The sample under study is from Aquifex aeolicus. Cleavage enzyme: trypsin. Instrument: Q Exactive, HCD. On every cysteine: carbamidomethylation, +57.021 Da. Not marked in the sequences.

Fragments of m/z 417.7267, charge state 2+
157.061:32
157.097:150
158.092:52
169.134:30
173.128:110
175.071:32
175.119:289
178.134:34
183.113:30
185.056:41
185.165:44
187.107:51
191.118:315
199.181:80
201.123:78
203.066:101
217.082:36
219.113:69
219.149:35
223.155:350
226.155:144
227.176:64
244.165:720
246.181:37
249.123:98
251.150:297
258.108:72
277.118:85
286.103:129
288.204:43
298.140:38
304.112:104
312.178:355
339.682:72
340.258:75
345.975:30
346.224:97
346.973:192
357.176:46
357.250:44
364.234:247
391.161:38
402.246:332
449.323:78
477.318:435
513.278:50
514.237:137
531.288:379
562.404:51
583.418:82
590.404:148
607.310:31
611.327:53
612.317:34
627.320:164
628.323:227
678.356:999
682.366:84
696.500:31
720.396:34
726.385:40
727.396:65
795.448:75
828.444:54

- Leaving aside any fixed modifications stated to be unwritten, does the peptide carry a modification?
  Nope.

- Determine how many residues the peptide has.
  Residue count: 7.

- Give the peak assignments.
  b2 157.10 | y1-NH3 158.09 | y1 175.12 | y2 288.20 | y5²⁺ 339.68 | internal ENI 357.18 | internal FEN 391.16 | y3 402.25 | y4-H2O 513.28 | y4 531.29 | y5 678.36

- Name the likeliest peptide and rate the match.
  {"GVFENIR": "99%"}

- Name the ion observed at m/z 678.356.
  The annotation at m/z 678.356 is y5, which stands for the last 5 residues (FENIR), charge 1+.